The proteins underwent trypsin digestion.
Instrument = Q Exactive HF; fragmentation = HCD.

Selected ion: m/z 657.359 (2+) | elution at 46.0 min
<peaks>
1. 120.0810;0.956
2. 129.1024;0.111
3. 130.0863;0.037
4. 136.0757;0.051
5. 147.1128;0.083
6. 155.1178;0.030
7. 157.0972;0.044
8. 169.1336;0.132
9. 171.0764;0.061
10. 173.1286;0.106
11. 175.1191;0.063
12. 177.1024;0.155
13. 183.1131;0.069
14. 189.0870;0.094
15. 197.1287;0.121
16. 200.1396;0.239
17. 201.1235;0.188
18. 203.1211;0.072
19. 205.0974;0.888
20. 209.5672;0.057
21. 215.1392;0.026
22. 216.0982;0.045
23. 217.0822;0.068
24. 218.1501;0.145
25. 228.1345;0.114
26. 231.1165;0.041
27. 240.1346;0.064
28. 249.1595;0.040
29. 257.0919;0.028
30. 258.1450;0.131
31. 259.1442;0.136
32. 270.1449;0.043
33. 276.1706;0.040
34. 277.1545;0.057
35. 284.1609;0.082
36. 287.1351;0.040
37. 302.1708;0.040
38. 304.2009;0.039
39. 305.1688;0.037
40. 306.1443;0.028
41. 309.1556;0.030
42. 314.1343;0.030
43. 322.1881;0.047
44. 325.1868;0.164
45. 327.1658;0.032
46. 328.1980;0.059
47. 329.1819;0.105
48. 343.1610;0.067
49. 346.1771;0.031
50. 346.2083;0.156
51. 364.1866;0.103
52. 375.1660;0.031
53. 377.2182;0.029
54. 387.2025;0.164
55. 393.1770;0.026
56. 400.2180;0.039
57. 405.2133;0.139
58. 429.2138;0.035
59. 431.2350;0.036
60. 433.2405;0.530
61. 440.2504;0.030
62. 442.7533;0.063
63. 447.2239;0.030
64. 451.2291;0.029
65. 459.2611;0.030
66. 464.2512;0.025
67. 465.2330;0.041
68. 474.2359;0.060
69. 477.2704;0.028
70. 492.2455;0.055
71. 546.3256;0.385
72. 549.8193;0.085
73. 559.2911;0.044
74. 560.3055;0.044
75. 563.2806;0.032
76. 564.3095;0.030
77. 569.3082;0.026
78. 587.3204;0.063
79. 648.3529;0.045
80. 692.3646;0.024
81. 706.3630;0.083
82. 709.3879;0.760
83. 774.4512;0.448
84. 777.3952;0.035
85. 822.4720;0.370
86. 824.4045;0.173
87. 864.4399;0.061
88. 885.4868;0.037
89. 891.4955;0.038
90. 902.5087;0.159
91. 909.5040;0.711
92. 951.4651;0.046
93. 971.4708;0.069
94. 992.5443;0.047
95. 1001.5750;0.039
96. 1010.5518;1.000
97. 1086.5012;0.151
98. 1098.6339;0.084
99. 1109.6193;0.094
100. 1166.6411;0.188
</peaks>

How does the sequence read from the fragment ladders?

The precursor sits at m/z 657.359 with charge 2+, so the neutral mass is 1312.703 Da.

Stepping through the y ions from the C-terminus, beginning from water plus a proton (19.018):
y1 147.1128: +128.0950 = K
y2 218.1501: +71.0373 = A
y3 346.2083: +128.0582 = Q
y4 433.2405: +87.0322 = S
y5 546.3256: +113.0851 = L/I
y6 709.3879: +163.0623 = Y
y7 822.4720: +113.0841 = L/I
y8 909.5040: +87.0320 = S
y9 1010.5518: +101.0478 = T
y10 1109.6193: +99.0675 = V
y11 1166.6411: +57.0218 = G
Taking the last y ion from MH+ leaves 147.07 = F

Series: b; read from: N-terminus; start: a proton (1.007):
b2 205.0974: +204.0901 = a gap consistent with F + G
b4 405.2133: +200.1159 = a gap consistent with L/I + S, or T + V
b5 492.2455: +87.0322 = S

Result: FGVTSLYLSQAK, 1312.703 Da (calculated). The masses do not tell L from I, so that choice is not read from the ladders.

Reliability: high, 99%
Fragment annotation: {"F immonium": 120.08, "y1-H2O": 129.10, "y1-NH3": 130.09, "Y immonium": 136.08, "y1": 147.11, "internal-GV": 157.10, "internal-TS-H2O": 171.08, "a2": 177.10, "internal-TS": 189.09, "y2-H2O": 200.14, "y2-NH3": 201.12, "b2": 205.10, "internal-SQ": 216.10, "y2": 218.15, "internal-GVT-H2O": 240.13, "internal-LY-CO": 249.16, "internal-GVT": 258.15, "a3": 276.17, "internal-LY": 277.15, "internal-TSL-H2O": 284.16, "internal-SQA": 287.14, "internal-TSL": 302.17, "y3-H2O": 328.20, "y3-NH3": 329.18, "internal-SLY-H2O": 346.18, "y3": 346.21, "internal-SLY": 364.19, "a4": 377.22, "b4-H2O": 387.20, "internal-LSQA": 400.22, "b4": 405.21, "y4": 433.24, "a5": 464.25, "internal-TSLY": 465.23, "b5-H2O": 474.24, "internal-SLYL": 477.27, "b5": 492.25, "y5": 546.33, "b6-H2O": 587.32, "precursor-H2O(2+)": 648.35, "y6-NH3": 692.36, "y6": 709.39, "y7": 822.47, "y8-H2O": 891.50, "y8": 909.50, "y9-H2O": 992.54, "y9": 1010.55, "y10": 1109.62, "y11": 1166.64}
Apparently also in the isolation window: NIDFPQNFYR, 2+, precursor 657.32. Ions: y1 175.12, b2 228.13, b3 343.16, y6 824.40, y7 971.47, y8 1086.50